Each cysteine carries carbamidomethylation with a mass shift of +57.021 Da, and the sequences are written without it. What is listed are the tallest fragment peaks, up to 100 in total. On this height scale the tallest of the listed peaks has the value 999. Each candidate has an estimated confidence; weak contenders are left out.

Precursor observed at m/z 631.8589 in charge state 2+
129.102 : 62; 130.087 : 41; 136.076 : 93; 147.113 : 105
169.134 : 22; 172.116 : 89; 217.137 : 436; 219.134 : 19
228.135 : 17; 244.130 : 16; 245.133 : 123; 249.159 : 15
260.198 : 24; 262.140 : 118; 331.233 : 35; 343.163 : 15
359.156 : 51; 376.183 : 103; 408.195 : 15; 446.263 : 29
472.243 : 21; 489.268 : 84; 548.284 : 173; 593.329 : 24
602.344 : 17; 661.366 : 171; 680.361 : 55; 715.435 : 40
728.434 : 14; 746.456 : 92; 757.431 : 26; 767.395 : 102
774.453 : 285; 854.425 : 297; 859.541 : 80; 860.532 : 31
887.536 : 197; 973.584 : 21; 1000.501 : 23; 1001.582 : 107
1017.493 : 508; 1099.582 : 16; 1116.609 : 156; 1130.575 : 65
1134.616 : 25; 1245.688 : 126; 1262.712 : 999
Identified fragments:
  147.11 y1 +K
  262.14 y2 +D
  376.18 y3 +N
  489.27 y4 +L
  715.44 y6 +LI
  548.28 b4
  661.37 b5 +L
  774.45 b6 +I
  887.54 b7 +L
  1001.58 b8 +N
  1116.61 b9 +D
  129.10 y1-H2O
  130.09 y1-NH3
  244.13 y2-H2O
  359.16 y3-NH3
  472.24 y4-NH3
  757.43 b6-NH3
  1099.58 b9-NH3
  746.46 a6
  859.54 a7
  973.58 a8
  1262.71 p
  343.16 internal-LND
  136.08 Y immonium
Interpretation: RYLDLILNDK (very high)
Modifications: none; Precursor mass error: +0.2 ppm; Share of listed intensity explained: 59%; Bond coverage: 6 of 9; From protein: Lysine--tRNA ligase (LOC113493447, A0A7E5VG71); Position in protein: 231-240; Precursor neutral mass: 1261.703 Da; Residues whose order the peaks leave open: R1-D4

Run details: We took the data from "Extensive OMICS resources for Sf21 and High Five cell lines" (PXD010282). The study covers Spodoptera frugiperda and Trichoplusia ni. Sample details: strain: High Five; material: cells; extract: tryptic peptides, high pH reversed-phase prefractionated; method: MaxQuant Andromeda peak list, HCD FTMS. Peptides were produced with trypsin as the protease. These are deconvoluted peaks, so an ion of higher charge, the precursor included, can appear at its 1+ m/z.